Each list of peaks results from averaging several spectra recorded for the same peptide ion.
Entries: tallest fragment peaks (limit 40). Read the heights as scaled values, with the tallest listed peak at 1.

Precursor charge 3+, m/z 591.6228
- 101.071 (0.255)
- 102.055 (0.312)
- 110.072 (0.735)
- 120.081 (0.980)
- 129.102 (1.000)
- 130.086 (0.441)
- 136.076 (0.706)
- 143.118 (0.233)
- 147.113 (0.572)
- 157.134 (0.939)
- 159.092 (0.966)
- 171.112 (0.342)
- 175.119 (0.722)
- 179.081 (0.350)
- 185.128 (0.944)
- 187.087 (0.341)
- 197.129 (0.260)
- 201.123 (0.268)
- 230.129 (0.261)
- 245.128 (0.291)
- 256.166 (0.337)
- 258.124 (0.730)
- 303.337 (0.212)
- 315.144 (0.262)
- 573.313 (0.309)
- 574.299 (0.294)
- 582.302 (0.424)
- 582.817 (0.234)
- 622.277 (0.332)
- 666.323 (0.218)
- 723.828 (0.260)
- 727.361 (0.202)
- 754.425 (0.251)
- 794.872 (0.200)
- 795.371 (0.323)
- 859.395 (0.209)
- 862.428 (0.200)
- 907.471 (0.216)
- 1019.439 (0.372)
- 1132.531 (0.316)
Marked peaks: y1 +K (147.113), y8 (1019.439), y9 +L (1132.531), y11(2+) +WQ (723.828), y13(2+) +AA (794.872), b2 +LA (185.128), b3 +A (256.166), b7 (754.425), y1-H2O (129.102), y1-NH3 (130.086), y10-NH3(2+) (622.277), a2 (157.134), int AW-CO (230.129), int AW (258.124), int WQ (315.144), imm Q (101.071), imm H (110.072), imm F (120.081), imm W (159.092), y13(2+) isotope (795.371)
Candidate sequences:
1. LAAAWQLC(+57.02)FDHAQNK (prob. 0.99)
Theoretical neutral mass: 1771.8464 Da
Share of listed intensity explained: 62%
Cleavages seen: 6 of 14

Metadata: Taxonomy: Escherichia coli. Fragmentation method: HCD.